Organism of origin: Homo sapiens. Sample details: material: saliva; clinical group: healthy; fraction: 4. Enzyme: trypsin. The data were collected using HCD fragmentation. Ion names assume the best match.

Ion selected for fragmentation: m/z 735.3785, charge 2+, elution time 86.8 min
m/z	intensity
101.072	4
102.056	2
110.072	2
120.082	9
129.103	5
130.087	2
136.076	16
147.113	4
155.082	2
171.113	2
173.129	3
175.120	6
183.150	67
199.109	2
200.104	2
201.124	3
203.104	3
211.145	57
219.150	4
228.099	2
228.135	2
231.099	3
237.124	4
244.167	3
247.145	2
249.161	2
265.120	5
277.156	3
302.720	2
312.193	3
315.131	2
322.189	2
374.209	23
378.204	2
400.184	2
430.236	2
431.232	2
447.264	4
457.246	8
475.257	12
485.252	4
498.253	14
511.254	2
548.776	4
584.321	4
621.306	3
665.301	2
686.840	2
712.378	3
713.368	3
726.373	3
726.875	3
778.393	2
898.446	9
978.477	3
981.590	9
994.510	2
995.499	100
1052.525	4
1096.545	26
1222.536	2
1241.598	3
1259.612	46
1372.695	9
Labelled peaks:
- immonium Q, 101.072
- immonium F, 120.082
- immonium Y, 136.076
- int PG, 155.082
- int TP-CO, 171.113
- y1, 175.120
- a2, 183.150
- int TP, 199.109
- b2, 211.145
- int YT-CO, 237.124
- int LY-CO, 249.161
- int YT, 265.120
- int LY, 277.156
- int GQQ(deam), 315.131
- y2, 322.189
- b3, 374.209
- int LYT, 378.204
- a4, 447.264
- b4-H2O, 457.246
- b4, 475.257
- y3, 485.252
- y8^2+, 498.253
- int PGQQ(deam)V, 511.254
- y9^2+, 548.776
- y4, 584.321
- y10-H2O^2+, 621.306
- y5, 713.368
- precursor-H2O^2+, 726.373
- precursor-H2O^2+ isotope, 726.875
- y7, 898.446
- y8-NH3, 978.477
- y8, 995.499
- y9, 1096.545
- y10-H2O, 1241.598
- y10, 1259.612
- y11, 1372.695
Peptide: PLYTPGQQ(deam)VYFR (confidence 0.50) or PLYTPGQ(deam)QVYFR (confidence 0.50)
The site of the modification is ambiguous.
Organism: Homo sapiens